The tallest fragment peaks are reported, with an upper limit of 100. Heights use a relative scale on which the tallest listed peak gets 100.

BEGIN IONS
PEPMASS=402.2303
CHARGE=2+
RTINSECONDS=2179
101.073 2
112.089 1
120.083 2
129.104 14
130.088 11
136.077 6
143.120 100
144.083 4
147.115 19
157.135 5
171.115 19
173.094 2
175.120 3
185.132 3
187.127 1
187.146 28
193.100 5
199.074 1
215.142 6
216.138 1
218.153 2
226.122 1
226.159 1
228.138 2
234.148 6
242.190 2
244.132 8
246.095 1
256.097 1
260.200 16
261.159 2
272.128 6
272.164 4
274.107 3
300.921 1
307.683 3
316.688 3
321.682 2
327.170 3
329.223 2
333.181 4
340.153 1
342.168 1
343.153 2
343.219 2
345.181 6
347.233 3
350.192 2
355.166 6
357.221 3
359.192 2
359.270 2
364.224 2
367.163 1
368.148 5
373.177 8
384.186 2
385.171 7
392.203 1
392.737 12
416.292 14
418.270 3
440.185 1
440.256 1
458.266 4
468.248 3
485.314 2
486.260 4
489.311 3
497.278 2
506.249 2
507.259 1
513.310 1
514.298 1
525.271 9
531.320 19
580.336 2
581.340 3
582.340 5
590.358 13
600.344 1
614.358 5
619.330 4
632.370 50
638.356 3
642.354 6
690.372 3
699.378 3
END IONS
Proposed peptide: LALNMNK
Match probability: 90%
Modifications: none; Theoretical neutral mass: 802.4371 Da; Error: +11.1 ppm; Backbone bonds with an ion: 6 of 6; Species: Leuconostoc gasicomitatum
Assignments: 129.10 -> y1-H2O | 130.09 -> y1-NH3 | 147.12 -> y1 | 157.14 -> a2 | 185.13 -> b2 | 244.13 -> y2-NH3 | 261.16 -> y2 | 392.20 -> y3 | 506.25 -> y4 | 619.33 -> y5 | 690.37 -> y6

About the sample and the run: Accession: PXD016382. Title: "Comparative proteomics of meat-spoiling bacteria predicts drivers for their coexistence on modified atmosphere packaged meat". Recorded for this sample: material: bacterial cells; medium: meat simulation medium; time: exponential growth phase. Cleavage enzyme: trypsin. These are HCD spectra acquired on Q Exactive HF-X.